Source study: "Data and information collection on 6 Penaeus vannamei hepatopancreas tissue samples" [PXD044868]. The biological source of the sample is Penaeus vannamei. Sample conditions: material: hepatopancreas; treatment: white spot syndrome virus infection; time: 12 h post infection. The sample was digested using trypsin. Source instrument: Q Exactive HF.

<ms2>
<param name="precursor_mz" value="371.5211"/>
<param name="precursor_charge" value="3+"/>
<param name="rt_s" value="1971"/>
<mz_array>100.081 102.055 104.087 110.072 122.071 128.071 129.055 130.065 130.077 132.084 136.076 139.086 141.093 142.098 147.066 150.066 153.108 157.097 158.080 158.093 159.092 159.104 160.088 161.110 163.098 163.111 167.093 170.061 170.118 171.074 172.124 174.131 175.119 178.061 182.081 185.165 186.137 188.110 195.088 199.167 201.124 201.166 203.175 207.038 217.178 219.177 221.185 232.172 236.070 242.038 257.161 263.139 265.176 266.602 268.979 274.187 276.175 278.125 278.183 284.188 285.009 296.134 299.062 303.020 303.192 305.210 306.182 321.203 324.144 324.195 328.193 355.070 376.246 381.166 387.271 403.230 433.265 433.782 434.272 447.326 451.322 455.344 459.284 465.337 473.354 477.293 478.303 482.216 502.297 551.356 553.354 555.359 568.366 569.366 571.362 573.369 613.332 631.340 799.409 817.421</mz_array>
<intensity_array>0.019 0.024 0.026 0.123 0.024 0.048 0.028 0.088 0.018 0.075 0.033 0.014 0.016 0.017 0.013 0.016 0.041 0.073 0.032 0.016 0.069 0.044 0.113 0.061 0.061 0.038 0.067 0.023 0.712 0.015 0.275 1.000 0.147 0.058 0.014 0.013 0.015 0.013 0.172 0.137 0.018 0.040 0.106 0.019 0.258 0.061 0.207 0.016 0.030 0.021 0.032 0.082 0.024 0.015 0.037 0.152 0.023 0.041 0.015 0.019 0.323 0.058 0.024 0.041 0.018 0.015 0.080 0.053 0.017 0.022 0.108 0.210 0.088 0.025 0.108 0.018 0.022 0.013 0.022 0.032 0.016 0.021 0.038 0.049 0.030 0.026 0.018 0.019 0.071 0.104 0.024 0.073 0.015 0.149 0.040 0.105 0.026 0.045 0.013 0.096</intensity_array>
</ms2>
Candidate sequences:
1. TGHWEDLVR, very likely
Mods: none
Chemical formula: C49H73N15O15
Mass error: +0.4 ppm
Bond coverage: 6 of 8
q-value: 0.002
Stretches of unproven order: T1-H3
Matched peaks:
175.119 → y1
274.187 → y2
387.271 → y3
502.297 → y4
631.340 → y5
817.421 → y6
296.134 → b3
482.216 → b4
158.093 → y1-17
257.161 → y2-17
613.332 → y5-18
799.409 → y6-18
278.125 → b3-18
102.055 → Imm-E
110.072 → Imm-H
159.092 → Imm-W